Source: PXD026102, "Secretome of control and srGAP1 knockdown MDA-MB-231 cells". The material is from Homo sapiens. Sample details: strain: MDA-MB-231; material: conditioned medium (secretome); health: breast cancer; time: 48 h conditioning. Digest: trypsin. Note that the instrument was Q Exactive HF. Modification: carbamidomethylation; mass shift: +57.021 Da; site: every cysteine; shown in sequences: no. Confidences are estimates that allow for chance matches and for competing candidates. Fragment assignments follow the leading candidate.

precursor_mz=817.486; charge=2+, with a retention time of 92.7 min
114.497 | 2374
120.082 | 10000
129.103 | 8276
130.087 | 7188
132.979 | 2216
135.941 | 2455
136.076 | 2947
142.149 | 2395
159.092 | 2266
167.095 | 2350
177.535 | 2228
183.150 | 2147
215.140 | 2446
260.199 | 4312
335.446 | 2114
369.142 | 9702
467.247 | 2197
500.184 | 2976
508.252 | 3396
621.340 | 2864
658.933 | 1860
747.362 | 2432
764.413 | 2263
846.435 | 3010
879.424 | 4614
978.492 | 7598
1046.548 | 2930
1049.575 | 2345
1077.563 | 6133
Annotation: {"y2+ +LK": 260.199, "b5+": 508.252, "b6+ +L": 621.340, "b8+ +EE": 879.424, "b9+ +V": 978.492, "b10+ +V": 1077.563, "y1-H2O+": 129.103, "y1-NH3+": 130.087}
Rank 1: (fo)-ALTGHLEEVVLALLK (35%)
Precursor neutral mass: 1632.957 Da